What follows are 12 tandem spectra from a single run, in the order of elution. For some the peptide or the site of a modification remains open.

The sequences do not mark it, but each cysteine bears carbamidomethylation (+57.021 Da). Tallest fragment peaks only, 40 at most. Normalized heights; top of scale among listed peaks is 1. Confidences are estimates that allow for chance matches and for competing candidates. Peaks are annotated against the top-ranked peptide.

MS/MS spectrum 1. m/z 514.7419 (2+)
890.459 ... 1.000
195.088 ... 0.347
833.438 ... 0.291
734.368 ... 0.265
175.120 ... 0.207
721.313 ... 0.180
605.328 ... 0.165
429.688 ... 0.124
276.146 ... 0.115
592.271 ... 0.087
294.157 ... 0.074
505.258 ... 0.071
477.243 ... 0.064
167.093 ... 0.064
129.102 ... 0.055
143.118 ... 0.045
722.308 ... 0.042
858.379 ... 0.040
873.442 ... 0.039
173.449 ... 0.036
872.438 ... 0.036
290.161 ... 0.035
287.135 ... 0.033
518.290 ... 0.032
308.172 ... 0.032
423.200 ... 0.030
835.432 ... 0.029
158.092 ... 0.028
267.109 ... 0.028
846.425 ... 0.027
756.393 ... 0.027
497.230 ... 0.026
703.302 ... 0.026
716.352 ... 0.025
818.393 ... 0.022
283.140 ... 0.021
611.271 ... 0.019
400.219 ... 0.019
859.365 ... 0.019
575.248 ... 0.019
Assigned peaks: -
Interpretation: no confident match
A peptide near this m/z would explain some peaks: HGVESTLER/2 at m/z 514.26, with y1 175.120, b2 195.088, b3 294.157, b4 423.200, y4 518.290, y5 605.328, y6 734.368, y7 833.438, y8 890.459

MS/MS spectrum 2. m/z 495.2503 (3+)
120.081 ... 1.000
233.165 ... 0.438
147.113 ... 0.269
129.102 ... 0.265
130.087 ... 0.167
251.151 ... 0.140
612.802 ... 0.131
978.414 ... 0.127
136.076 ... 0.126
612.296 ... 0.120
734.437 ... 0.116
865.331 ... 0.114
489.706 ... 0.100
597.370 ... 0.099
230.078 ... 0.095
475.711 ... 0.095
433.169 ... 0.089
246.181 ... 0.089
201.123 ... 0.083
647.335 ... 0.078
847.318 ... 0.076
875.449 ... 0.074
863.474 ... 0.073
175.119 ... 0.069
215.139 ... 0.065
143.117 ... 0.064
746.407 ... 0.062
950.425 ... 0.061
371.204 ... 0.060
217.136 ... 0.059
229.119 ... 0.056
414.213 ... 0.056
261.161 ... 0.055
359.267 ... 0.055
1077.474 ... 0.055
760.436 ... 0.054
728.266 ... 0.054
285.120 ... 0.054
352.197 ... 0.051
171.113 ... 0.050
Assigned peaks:
| m/z | ion |
|---|---|
| 147.113 | y1 +K |
| 246.181 | y2 +V |
| 359.267 | y3 +L |
| 597.370 | y5 +TH |
| 734.437 | y6 +H |
| 863.474 | y7 +E |
| 612.296 | y11^2 |
| 261.161 | b2 +FL |
| 129.102 | y1-18 |
| 130.087 | y1-17 |
| 233.165 | a2 |
| 143.117 | int. LG-28 |
| 171.113 | int. LG |
| 230.078 | int. GGD |
| 251.151 | int. HL |
| 352.197 | int. THL |
| 120.081 | Imm-F |
| 612.802 | y11^2 13C |
Interpretation: FLGGDMEHTHLVK
P(correct): 95%
Alternative assignments: none
Elemental formula: C66H102N18O19S
Species: Homo sapiens
Order taken from the database: F1-L2, G3-M6, T9-H10

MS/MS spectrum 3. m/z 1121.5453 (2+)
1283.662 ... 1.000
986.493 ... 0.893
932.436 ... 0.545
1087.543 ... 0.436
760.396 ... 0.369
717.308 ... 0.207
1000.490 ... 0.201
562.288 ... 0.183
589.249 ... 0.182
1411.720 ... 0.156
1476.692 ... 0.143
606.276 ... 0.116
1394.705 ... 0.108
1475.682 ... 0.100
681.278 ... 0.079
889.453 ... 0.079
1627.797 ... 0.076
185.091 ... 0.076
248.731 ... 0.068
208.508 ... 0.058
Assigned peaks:
| m/z | ion |
|---|---|
| 760.396 | y7 |
| 986.493 | y9 +PE |
| 1087.543 | y10 +T |
| 1283.662 | y12 +PV |
| 1411.720 | y13 +Q |
| 1627.797 | y15 +TD |
| 1000.490 | y19^2 |
| 1394.705 | y13-17 |
| 185.091 | int. PS |
| 589.249 | int. PSTSTD |
Interpretation: LEPSTSTDQPVTPEPTSQATR
P(correct): 90%
Alternative assignments: none
Elemental formula: C93H152N26O38
Species: Homo sapiens
Order taken from the database: L1-E2, P3-S6, T7-D8, P10-V11, P13-E14, P15-R21

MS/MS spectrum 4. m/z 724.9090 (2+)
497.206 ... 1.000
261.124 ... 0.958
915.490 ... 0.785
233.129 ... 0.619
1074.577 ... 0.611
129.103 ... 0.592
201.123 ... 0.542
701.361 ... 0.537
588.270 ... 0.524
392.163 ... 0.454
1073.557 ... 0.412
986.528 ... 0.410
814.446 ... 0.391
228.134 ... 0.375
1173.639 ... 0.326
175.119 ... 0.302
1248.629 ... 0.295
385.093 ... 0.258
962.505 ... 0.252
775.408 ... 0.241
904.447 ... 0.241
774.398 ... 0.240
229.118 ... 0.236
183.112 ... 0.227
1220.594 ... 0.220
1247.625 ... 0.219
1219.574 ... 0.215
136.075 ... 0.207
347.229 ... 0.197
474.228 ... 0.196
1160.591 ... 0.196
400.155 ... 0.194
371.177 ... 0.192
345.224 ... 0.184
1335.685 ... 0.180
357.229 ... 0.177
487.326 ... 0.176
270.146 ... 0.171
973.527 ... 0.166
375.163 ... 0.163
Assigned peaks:
| m/z | ion |
|---|---|
| 487.326 | y4 |
| 973.527 | y9 |
| 1074.577 | y10 +T |
| 1173.639 | y11 +V |
| 962.505 | b9 |
| 129.103 | y1-18 |
| 357.229 | b3-18 |
Interpretation: KFVTDSNAVVQLK
P(correct): 90%
Alternative assignments: none
Elemental formula: C65H109N17O20
Species: Homo sapiens
Order taken from the database: K1-F2, D5-V9, V10-K13

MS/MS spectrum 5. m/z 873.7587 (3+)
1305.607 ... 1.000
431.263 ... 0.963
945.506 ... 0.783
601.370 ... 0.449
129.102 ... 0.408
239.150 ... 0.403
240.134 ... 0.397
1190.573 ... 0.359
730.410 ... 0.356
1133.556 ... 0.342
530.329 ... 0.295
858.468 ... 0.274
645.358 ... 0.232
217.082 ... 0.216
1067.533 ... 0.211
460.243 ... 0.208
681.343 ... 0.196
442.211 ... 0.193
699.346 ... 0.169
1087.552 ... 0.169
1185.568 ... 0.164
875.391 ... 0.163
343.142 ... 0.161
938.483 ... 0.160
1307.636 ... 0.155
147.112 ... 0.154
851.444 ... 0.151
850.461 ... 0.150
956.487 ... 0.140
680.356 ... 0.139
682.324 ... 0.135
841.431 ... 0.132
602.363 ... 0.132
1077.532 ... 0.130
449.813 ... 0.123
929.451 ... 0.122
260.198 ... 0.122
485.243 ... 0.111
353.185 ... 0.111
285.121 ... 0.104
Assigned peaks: -
Interpretation: not identified

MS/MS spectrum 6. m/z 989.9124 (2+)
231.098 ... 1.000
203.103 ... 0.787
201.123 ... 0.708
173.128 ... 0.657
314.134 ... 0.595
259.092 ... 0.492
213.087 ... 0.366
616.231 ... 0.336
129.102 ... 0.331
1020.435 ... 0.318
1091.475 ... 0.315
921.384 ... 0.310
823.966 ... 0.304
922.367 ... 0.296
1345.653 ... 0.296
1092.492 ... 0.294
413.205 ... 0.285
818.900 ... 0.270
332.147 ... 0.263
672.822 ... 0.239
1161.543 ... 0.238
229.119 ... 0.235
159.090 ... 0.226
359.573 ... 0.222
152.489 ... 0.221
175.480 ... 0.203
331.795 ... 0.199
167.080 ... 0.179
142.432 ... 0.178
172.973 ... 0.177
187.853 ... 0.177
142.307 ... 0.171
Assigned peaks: -
Interpretation: no confident match

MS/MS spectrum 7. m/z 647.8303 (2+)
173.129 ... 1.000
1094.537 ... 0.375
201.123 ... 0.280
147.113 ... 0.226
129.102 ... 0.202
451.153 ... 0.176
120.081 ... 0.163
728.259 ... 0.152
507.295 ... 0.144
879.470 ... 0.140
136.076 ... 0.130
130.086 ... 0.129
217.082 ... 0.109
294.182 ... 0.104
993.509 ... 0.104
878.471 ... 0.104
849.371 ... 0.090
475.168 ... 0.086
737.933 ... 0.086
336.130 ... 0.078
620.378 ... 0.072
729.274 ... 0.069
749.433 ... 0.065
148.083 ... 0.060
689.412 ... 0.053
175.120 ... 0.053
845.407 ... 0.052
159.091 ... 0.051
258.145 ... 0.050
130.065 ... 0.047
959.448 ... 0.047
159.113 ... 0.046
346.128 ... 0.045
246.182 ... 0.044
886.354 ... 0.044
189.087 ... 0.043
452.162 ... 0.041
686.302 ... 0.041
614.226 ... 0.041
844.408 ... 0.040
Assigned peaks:
| m/z | ion |
|---|---|
| 147.113 | y1 +K |
| 246.182 | y2 +V |
| 507.295 | y4 +NF |
| 620.378 | y5 +I |
| 878.471 | y7 +EE |
| 1094.537 | y9 +TD |
| 201.123 | b2 +TV |
| 129.102 | y1-18 |
| 130.086 | y1-17 |
| 173.129 | a2 |
| 189.087 | int. TD-28 |
| 217.082 | int. TD |
| 346.128 | int. TDE |
| 475.168 | int. TDEE |
| 120.081 | Imm-F |
Interpretation: TVTDEEINFVK
P(correct): 99%
Alternative assignments: none
Elemental formula: C57H91N13O21
Species: Homo sapiens
Order taken from the database: T1-V2, T3-D4, N8-F9

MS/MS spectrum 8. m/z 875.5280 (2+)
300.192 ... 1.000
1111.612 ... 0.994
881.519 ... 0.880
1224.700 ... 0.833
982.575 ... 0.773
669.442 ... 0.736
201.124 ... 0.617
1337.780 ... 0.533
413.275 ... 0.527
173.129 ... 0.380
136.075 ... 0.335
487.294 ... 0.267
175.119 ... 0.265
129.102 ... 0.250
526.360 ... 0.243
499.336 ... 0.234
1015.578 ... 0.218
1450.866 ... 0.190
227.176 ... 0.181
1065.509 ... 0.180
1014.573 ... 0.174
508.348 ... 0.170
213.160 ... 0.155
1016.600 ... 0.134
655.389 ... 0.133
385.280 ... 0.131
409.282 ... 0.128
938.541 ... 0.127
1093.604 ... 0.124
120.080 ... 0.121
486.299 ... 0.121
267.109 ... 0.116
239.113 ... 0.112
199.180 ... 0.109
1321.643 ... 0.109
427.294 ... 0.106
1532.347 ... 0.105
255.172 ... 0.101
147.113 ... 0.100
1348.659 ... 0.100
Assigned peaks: -
Interpretation: no confident match

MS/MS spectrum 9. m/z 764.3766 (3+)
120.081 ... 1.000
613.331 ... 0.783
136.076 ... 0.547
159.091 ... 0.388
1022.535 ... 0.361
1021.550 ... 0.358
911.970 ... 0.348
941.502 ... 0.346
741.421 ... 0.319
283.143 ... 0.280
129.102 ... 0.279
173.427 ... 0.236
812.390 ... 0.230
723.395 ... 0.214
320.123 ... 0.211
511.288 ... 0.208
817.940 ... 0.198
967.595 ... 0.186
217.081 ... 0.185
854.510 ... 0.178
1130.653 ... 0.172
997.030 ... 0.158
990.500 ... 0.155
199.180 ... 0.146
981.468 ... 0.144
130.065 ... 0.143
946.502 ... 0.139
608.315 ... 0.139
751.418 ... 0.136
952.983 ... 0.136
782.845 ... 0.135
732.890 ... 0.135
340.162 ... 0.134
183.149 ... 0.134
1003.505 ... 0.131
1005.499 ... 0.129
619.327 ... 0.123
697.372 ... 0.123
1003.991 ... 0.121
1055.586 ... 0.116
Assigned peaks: -
Interpretation: no peptide assigned

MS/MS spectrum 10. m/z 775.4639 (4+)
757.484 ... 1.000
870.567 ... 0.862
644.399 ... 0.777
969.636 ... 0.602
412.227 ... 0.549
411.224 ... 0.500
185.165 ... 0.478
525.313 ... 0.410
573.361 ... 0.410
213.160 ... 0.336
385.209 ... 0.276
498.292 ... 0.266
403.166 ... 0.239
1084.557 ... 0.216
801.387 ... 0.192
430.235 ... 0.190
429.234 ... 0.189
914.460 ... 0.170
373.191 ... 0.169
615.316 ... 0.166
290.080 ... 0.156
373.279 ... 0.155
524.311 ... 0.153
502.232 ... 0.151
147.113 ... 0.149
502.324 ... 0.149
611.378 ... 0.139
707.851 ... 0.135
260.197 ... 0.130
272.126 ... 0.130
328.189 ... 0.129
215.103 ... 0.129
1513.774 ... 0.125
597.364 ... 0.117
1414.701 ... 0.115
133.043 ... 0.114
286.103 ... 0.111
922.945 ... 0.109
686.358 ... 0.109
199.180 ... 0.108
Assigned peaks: -
Interpretation: no peptide assigned

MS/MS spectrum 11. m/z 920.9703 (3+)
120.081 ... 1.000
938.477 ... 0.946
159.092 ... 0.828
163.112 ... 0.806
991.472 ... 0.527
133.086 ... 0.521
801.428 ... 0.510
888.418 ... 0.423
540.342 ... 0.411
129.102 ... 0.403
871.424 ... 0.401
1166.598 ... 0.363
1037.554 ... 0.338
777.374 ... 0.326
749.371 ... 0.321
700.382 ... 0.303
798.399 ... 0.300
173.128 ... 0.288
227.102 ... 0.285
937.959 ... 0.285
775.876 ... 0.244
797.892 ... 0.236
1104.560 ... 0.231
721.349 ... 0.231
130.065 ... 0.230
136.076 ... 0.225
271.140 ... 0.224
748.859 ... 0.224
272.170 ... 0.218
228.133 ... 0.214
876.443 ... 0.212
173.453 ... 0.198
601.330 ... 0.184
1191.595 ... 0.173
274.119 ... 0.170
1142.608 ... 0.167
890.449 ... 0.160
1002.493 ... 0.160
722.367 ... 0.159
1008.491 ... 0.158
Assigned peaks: -
Interpretation: not identified

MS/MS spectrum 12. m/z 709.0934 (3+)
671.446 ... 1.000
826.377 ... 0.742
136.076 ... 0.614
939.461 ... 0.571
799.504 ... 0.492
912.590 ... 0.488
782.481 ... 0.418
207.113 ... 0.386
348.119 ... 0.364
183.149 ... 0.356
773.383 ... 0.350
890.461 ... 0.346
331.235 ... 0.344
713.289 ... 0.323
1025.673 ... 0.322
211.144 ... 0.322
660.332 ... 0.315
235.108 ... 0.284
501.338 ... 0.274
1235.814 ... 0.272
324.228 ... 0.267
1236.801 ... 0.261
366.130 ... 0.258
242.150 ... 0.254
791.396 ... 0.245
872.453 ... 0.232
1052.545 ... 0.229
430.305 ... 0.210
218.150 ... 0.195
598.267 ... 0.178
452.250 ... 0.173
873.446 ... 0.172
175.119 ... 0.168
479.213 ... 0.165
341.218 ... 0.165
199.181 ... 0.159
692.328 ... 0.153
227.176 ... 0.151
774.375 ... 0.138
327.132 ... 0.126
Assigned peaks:
| m/z | ion |
|---|---|
| 218.150 | y2 +AK |
| 331.235 | y3 +L |
| 430.305 | y4 +V |
| 501.338 | y5 +A |
| 671.446 | y7 +GL |
| 799.504 | y8 +Q |
| 912.590 | y9 +L |
| 1025.673 | y10 +L |
| 1235.814 | y12 +PI |
| 235.108 | b2 +AY |
| 692.328 | b6 |
| 791.396 | b7 +V |
| 890.461 | b8 +V |
| 782.481 | y8-17 |
| 773.383 | b7-18 |
| 774.375 | b7-17 |
| 872.453 | b8-18 |
| 207.113 | a2 |
| 183.149 | int. PI-28 |
| 199.181 | int. IL-28 |
| 211.144 | int. PI |
| 227.176 | int. IL |
| 242.150 | int. LQ |
| 324.228 | int. PIL |
| 341.218 | int. GLAV |
| 136.076 | Imm-Y |
Interpretation: AYLDQTVVPILLQGLAVLAK
P(correct): 99%
Alternative assignments: none
Elemental formula: C100H169N23O27
Species: Homo sapiens
Order taken from the database: A1-Y2, L3-T6, P9-I10, G14-L15, A19-K20

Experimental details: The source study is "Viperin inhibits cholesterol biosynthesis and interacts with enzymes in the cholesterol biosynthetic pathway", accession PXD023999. The sample was taken from Homo sapiens. The sample: strain: HEK293T; material: cells; genotype: 3x-FLAG-viperin overexpression; treatment: anti-FLAG pull-down; extract: anti-FLAG immunoprecipitation. Protease: trypsin. Fragment spectra were generated by HCD and measured on Orbitrap Fusion.